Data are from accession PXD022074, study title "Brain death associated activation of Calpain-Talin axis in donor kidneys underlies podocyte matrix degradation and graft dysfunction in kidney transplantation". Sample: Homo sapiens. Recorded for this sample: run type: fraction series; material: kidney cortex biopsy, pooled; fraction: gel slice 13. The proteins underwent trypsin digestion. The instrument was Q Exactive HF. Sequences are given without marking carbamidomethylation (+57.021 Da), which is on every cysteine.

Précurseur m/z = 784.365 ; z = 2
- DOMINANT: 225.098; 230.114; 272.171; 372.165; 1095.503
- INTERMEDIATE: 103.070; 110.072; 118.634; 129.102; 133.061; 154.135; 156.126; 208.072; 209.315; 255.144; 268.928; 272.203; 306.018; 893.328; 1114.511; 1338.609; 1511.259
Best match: SHFTPNSRNPAEPN
Match confidence: highly likely, 90%
Other contenders: n/a
Mods: none
Formula: C66H98N22O23
Theoretical neutral mass: 1566.7175 Da
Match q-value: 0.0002
Fragment matches: 133.061 [y1+ +N], 230.114 [y2+ +P], 1095.503 [y10+], 225.098 [b2+ +SH], 372.165 [b3+ +F], 1338.609 [b12+], 110.072 [imm H]